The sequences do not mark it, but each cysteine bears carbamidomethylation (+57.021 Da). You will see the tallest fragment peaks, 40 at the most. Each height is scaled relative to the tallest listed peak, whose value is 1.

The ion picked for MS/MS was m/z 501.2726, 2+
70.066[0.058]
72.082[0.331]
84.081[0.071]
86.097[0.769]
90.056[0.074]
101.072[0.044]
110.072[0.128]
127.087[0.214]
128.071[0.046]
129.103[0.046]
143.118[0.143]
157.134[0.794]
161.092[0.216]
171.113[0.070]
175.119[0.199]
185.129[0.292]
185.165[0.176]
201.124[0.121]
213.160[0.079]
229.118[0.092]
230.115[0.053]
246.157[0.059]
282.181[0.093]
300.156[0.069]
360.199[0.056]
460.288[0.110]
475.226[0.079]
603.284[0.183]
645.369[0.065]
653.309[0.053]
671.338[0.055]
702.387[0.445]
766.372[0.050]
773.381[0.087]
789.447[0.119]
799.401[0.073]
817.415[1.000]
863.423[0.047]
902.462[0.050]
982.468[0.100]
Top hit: ALDGGQTLAR
Confidence: 99%
Calculated mass: 1000.5302 Da
Precursor mass error: +0.5 ppm
Cleavages seen: 6 of 9
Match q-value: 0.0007
Taxon: Pseudomonas aeruginosa
Precursor neutral mass: 1000.531 Da
Peak annotations: immonium L/I = 86.097; immonium Q = 101.072; a2 = 157.134; y1 = 175.119; b2 = 185.129; LD-CO internal = 201.124; LD internal = 229.118; QT internal = 230.115; y2 = 246.157; b3 = 300.156; y4 = 460.288; y6 = 645.369; y7 = 702.387; y8-H2O = 799.401; y8 = 817.415

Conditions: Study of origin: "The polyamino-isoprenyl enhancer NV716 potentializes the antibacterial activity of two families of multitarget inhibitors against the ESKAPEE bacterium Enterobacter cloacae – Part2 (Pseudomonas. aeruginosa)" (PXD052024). This sample is of Pseudomonas aeruginosa BWHPSA046 origin. Sample conditions: strain: PAO1; material: total cell lysate; extract: streptavidin enrichment of desthiobiotin-clicked proteins. Proteins were cut into peptides with trypsin. Mass spectrometer used: Q Exactive Plus. The software merged each recognised isotope cluster into one peak at charge 1.